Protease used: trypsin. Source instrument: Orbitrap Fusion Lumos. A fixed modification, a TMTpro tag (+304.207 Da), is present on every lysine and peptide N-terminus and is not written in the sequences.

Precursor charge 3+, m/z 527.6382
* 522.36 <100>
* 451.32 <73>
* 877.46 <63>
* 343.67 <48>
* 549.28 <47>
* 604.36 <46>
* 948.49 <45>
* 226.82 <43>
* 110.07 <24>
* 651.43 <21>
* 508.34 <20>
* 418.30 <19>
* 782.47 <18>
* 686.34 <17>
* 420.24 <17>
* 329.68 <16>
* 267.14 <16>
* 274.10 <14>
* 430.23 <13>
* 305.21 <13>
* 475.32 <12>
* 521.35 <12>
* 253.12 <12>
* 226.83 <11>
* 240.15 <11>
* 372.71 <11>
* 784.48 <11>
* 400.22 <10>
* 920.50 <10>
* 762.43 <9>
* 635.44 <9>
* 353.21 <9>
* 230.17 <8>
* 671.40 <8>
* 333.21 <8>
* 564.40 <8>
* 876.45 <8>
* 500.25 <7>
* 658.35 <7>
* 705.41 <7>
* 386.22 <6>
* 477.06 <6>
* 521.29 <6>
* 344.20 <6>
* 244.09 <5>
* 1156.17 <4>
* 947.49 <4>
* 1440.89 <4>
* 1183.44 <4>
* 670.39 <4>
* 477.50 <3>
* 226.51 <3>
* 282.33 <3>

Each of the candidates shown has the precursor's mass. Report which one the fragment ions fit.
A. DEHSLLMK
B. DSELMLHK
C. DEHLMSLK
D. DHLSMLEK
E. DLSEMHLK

C - DEHLMSLK.

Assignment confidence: 0.99
Fragment annotation: 110.07 imm. H; 305.21 whole tag; 343.67 b3²⁺; 400.22 b4²⁺; 420.24 b1; 451.32 y1; 500.25 b6-H2O²⁺; 521.29 a2; 549.28 b2; 564.40 y2; 651.43 y3; 658.35 a3; 686.34 b3; 782.47 y4
Probably mixed in: LGETGDAIAK (3+), giving 475.32 b2; 522.36 y2; 604.36 b3; 635.44 y3; 705.41 b4; 762.43 b5; 877.46 b6; 948.49 b7